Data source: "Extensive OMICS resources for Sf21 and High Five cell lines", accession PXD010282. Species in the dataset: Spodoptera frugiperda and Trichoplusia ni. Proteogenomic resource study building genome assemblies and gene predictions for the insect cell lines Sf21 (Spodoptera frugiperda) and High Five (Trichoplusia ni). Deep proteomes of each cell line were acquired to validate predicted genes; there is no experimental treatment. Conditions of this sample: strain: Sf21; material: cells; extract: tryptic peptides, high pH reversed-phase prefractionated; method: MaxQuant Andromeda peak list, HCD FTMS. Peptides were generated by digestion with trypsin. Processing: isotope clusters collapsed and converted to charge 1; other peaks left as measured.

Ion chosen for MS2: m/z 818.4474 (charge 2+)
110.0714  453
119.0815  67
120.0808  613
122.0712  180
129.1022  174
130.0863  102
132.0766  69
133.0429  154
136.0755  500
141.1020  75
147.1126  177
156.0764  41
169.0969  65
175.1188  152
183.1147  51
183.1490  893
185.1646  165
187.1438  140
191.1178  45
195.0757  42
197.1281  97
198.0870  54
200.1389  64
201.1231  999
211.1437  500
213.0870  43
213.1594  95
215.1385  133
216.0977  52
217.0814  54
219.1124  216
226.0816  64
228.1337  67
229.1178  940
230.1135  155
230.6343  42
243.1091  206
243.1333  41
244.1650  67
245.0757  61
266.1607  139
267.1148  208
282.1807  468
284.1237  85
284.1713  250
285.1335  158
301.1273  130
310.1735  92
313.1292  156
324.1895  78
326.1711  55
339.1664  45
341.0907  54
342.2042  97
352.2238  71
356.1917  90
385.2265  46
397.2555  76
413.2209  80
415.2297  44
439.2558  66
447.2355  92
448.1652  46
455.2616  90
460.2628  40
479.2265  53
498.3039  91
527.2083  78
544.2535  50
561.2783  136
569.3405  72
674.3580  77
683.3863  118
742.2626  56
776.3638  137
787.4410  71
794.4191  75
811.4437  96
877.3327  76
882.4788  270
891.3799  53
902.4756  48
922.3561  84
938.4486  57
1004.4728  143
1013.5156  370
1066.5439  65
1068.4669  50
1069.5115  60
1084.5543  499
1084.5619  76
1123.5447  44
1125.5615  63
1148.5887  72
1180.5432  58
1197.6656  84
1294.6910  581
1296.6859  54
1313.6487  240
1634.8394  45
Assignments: 147.11 [y1 +K], 284.17 [y2 +H], 397.26 [y3 +L], 498.30 [y4 +T], 569.34 [y5 +A], 683.39 [y6 +N], 811.44 [y7 +Q], 882.48 [y8 +A], 1013.52 [y9 +M], 1084.55 [y10 +A], 1294.69 [y12 +PI], 229.12 [b2 +DI], 342.20 [b3 +L], 439.26 [b4 +P], 129.10 [y1-18], 130.09 [y1-17], 266.16 [y2-18], 794.42 [y7-17], 1066.54 [y10-18], 324.19 [b3-18], 201.12 [a2], 282.18 [internal PIA], 413.22 [internal PIAM], 110.07 [immonium H]
Call: DILPIAMAQNATLHK
Match confidence: near certain
PTMs: none | Mass error: -0.7 ppm | Intensity explained: 42% | Bond coverage: 13 of 14 | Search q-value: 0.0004 | Protein: G2/mitotic-specific cyclin-B3 (LOC118273458, A0A2H1W667) | Position in protein: 463-477